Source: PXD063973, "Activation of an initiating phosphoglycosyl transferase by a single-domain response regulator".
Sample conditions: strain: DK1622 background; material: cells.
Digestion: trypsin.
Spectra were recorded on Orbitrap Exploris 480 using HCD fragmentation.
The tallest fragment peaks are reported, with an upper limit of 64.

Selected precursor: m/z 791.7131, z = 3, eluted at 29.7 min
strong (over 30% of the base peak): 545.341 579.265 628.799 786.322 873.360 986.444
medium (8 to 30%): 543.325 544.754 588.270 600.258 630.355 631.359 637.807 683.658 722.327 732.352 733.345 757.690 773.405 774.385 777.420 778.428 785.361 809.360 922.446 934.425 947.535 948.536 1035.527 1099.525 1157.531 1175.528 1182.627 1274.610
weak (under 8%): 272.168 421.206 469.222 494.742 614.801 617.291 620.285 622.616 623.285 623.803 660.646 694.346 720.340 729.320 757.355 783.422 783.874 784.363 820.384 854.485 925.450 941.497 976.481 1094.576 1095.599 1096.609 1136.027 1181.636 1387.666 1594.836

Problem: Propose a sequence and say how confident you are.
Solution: YADQDKVNPGSVILSGEMM[Oxidation]FR
Confidence: fairly high
Other contenders: YADQDKVNPGSVILSGEM[Oxidation]MFR [very low]
The fragments leave the site open.

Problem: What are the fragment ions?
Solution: y3 (469.22), y4 (600.26), y6 (786.32), y7 (873.36), y8 (986.44), y9 (1099.53), b7 (820.38), b8 (934.43), b10++ (544.75), b11 (1175.53), b11++ (588.27), b12 (1274.61), b12++ (637.81), b13++ (694.35), y6-CH4SO (722.33), y7-CH4SO (809.36), y8-CH4SO (922.45), y9-CH4SO (1035.53), b11-H2O (1157.53), b11-H2O++ (579.27), b12-H2O++ (628.80)
Apparently also in the isolation window: HVTGEAHPPDYPHQPSNISFGIFSPLTGR (4+), giving y5 (543.33), y6 (630.36), y7 (777.42), y9 (947.54), y11 (1181.64)